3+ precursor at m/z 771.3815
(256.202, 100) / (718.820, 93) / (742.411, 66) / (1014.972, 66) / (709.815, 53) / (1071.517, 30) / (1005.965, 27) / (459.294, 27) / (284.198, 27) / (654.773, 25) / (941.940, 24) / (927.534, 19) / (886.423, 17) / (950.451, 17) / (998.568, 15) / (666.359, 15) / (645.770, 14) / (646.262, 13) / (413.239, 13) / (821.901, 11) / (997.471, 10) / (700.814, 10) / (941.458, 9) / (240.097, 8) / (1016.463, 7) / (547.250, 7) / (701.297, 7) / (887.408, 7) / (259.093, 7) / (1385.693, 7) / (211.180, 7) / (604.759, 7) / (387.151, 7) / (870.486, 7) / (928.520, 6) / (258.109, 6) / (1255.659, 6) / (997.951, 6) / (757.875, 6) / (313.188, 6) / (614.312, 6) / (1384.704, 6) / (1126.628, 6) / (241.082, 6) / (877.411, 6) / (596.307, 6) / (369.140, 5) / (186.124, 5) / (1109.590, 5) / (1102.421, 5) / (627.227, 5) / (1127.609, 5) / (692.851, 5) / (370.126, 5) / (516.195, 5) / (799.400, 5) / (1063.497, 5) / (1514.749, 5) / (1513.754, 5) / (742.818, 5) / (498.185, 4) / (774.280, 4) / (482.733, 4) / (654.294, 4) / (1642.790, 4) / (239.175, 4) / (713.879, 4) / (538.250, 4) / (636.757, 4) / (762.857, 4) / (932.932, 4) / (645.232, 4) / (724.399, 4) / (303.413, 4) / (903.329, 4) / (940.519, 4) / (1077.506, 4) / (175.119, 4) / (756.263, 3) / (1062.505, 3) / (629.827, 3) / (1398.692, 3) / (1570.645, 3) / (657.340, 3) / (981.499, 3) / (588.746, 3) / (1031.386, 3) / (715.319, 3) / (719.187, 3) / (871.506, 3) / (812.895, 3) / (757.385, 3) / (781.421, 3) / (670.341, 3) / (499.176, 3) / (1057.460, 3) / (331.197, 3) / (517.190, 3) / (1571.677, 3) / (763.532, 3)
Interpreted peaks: 256.202 (a2+), 742.411 (y7+), 1014.972 (y18++), 1071.517 (y19++), 1005.965 (y18-H2O++), 459.294 (y4+), 284.198 (b2+), 941.940 (y17-NH3++), 927.534 (y9+), 886.423 (y16++), 950.451 (y17++), 998.568 (y10+), 413.239 (b3+), 821.901 (y15++), 941.458 (y17-H2O++), 240.097 (internal-EQ-H2O), 259.093 (internal-EE), 387.151 (internal-EQE), 258.109 (internal-EQ), 1255.659 (y12+), 313.188 (internal-PSK), 1384.704 (y13+), 1126.628 (y11+), 241.082 (internal-EE-H2O), 877.411 (y16-H2O++), 596.307 (internal-PGEPSK), 369.140 (internal-EQE-H2O), 186.124 (internal-GK), 1109.590 (y11-NH3+), 692.851 (y13++), 516.195 (internal-EQEE), 1514.749 (y14+ isotope), 1513.754 (y14+), 1642.790 (y15+), 724.399 (y7-H2O+), 1062.505 (y19-H2O++), 812.895 (y15-H2O++), 757.385 (y14++), 670.341 (b5+), 1057.460 (b8+)
Call: (cam)-ILEQEEEEEQAGKPGEPSKK
Posterior probability: 75%
Not ruled out: nothing close
Precursor neutral mass: 2311.123 Da

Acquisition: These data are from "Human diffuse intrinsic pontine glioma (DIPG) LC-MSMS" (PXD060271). The sample was sourced from Homo sapiens. Protease: trypsin. Instrument = Q Exactive HF; fragmentation = HCD.